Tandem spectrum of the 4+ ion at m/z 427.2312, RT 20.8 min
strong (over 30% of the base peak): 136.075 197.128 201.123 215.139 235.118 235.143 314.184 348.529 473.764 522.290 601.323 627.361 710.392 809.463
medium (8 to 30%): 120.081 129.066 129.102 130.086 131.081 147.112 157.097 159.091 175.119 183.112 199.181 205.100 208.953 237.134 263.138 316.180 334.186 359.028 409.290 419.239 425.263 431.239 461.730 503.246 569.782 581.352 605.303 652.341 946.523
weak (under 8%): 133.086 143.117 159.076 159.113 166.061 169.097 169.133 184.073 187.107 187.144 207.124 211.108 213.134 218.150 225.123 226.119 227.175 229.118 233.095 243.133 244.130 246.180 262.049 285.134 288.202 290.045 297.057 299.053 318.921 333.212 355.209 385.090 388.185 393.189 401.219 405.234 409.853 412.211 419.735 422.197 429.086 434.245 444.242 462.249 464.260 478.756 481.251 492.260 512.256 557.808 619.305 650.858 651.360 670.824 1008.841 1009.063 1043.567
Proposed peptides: {"EIYVSAPHVEGVHLR": "99%"}
Mods: none | Chemical formula: C77H120N22O22 | Calculated monoisotopic mass: 1704.8948 Da | Share of listed intensity explained: 39% | Backbone bonds with an ion: 12 of 14 | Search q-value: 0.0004 | Protein match: NAD-specific glutamate dehydrogenase GdhZ (gdhZ, A0A0H3C571) | Protein positions: 781-795 | Neutral mass: 1704.896 Da | Order taken from the database: E1-I2, G11-V12
Fragment assignments:
* 136.08 = Y immonium
* 522.29 = y9^2+
* 348.53 = y9^3+
* 215.14 = a2
* 710.39 = y6
* 809.46 = y7
* 601.32 = y11^2+
* 473.76 = y8^2+
* 581.35 = y5
* 175.12 = y1
* 334.19 = int PHV
* 425.26 = y3
* 316.18 = y8^3+
* 946.52 = y8
* 401.22 = y11^3+
* 288.20 = y2
* 213.13 = y3^2+
* 405.23 = y7^2+
* 651.36 = y12^2+ iso1
* 557.81 = y10^2+
* 650.86 = y12^2+
* 243.13 = b2
* 388.19 = b3-H2O
* 393.19 = int SAPH
* 1043.57 = y9
* 225.12 = b2-H2O
* 434.25 = y12^3+

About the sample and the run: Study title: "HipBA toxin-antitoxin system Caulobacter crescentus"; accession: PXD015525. Species: Caulobacter vibrioides NA1000. Sample conditions: strain: NA1000; material: cells; genotype: wild type; time: exponential phase; medium: PYE; extract: SCX fraction, IMAC phosphopeptide enrichment. Digestion was done with trypsin. The instrument in this experiment was Q Exactive; ions were fragmented by HCD.